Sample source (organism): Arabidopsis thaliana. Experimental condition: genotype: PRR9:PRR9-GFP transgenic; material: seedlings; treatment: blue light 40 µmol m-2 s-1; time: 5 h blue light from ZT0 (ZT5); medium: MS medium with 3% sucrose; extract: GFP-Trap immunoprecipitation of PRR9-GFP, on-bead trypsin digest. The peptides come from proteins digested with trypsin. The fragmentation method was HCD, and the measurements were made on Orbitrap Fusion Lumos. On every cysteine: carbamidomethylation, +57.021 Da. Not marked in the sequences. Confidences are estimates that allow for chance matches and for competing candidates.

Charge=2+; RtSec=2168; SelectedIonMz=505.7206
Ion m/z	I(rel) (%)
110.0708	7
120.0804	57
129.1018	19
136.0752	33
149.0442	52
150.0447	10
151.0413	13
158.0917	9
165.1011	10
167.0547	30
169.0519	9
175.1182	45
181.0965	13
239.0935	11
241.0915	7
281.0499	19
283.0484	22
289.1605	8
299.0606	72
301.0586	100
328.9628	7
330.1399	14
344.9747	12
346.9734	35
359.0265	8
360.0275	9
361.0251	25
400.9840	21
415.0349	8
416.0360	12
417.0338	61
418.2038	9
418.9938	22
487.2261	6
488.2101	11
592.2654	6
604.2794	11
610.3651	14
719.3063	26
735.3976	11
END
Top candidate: YQDWEGGR [high]
Modified residues: none
Error: +1.3 ppm
Bonds covered: 5 of 7
Neutral mass: 1009.427 Da
Residues the ladder does not order: Y1-Q2
Fragment annotation:
mz,ion
175.1182,y(1)
136.0752,imm. Y
719.3063,y(6)
604.2794,y(5)
418.2038,y(4)
158.0917,y(1)-NH3
289.1605,y(3)